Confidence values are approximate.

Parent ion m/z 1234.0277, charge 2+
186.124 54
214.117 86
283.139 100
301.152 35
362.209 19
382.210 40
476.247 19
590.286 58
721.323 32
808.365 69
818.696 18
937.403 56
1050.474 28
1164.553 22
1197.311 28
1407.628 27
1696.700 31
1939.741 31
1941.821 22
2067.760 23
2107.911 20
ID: NVSVQGGEEC(+57.02)NENIESMNNNTK
Confidence: 99%
Mass error: +0.9 ppm
Matched intensity: 87%
Cleavages seen: 13 of 21
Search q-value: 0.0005
Precursor neutral mass: 2466.041 Da
Marked peaks:
186.124 54 a2
214.117 86 b2
283.139 100 b3-H2O
301.152 35 b3
362.209 19 y3
382.210 40 b4-H2O
476.247 19 y4
590.286 58 y5
721.323 32 y6
808.365 69 y7
818.696 18 unassigned
937.403 56 y8
1050.474 28 y9
1164.553 22 y10
1197.311 28 unassigned
1407.628 27 y12
1696.700 31 y14
1939.741 31 y17
1941.821 22 unassigned
2067.760 23 unassigned
2107.911 20 unassigned

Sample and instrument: The study asks how the CCCH zinc finger protein MD3 controls male gametocyte development in Plasmodium falciparum. Proximity labelling (BioID) of MD3 in gametocytes, followed by mass spectrometry of the biotinylated proteins, was used to map its interaction network. Sample details: organism: Plasmodium falciparum. Proteins were cut into peptides with trypsin. Tandem mass spectra were obtained by HCD.